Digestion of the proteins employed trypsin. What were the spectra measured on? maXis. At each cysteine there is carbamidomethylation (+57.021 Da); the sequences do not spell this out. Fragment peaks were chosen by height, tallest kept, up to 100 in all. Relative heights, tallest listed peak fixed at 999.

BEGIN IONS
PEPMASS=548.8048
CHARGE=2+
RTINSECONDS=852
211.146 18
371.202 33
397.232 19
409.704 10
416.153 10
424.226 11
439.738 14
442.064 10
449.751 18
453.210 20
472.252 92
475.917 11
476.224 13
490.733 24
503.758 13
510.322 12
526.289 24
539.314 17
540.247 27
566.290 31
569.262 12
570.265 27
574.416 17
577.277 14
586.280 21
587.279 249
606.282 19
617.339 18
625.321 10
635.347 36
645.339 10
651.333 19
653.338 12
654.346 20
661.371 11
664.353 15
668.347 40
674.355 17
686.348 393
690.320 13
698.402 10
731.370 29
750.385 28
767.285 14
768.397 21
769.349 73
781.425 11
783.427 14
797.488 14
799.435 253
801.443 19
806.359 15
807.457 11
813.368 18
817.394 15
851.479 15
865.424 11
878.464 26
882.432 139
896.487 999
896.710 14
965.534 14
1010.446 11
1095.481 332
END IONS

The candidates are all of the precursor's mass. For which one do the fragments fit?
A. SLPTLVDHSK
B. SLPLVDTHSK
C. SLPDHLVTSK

Option B. How many b and y ions match? 3 for A, 7 for B and 2 for C.

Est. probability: 0.99
Annotated peaks: 371.20 [y3], 472.25 [y4], 587.28 [y5], 686.35 [y6], 799.44 [y7], 896.49 [y8], 510.32 [b5], 569.26 [y5-H2O], 668.35 [y6-H2O], 781.43 [y7-H2O], 878.46 [y8-H2O], 439.74 [y8-H2O(2+)], 211.15 [int. LP], 453.21 [int. VDTH], 526.29 [int. PLVDT]